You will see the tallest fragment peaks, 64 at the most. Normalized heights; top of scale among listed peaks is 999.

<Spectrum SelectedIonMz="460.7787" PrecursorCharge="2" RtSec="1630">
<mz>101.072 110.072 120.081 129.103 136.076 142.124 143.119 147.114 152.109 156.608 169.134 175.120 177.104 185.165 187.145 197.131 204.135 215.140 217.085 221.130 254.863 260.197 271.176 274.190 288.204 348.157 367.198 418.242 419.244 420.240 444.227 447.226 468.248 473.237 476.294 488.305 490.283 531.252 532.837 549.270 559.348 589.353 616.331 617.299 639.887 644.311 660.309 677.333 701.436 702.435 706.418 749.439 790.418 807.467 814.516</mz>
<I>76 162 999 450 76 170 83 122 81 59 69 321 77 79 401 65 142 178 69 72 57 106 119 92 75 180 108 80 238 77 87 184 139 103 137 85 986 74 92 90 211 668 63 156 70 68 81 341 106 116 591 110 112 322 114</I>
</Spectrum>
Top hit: LTFAEVIK, probability 0.99
Molecular formula: C44H73N9O12
Calculated mass: 919.5379 Da
Matched intensity: 38%
Cleavages seen: 5 of 7
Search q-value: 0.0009
From protein: Tyrosine--tRNA ligase (tyrS, A0A8S0XV30)
Location: 190-197
Species: Acididesulfobacillus acetoxydans
Observed mass: 919.543 Da
Order not shown by the fragments: A4-V6
Interpreted peaks:
y1	147.114
y2	260.197
y5	559.348
y6	706.418
y7	807.467
b2	215.140
y1-H2O	129.103
b2-H2O	197.131
a2	187.145
internal-FAE	348.157
internal-FAEV	447.226
Imm-F	120.081
Apparently also in the isolation window: GFKSEQIVAMLR/3 at m/z 460.26, with y1 175.120, y2 288.204, y3 419.244, y4 490.283, b5 549.270, y5 589.353, b6 677.333, y6 702.435, b7 790.418

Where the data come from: Taxon: Acididesulfobacillus acetoxydans. The sample: strain: DSM 29876; material: cells; medium: anoxic basal medium with glycerol and yeast extract; time: mid-exponential phase; treatment: nitrate as electron acceptor (20 mM nitrate). The enzyme used for digestion was trypsin. Mass spectrometer Orbitrap Exploris 480, fragmentation HCD.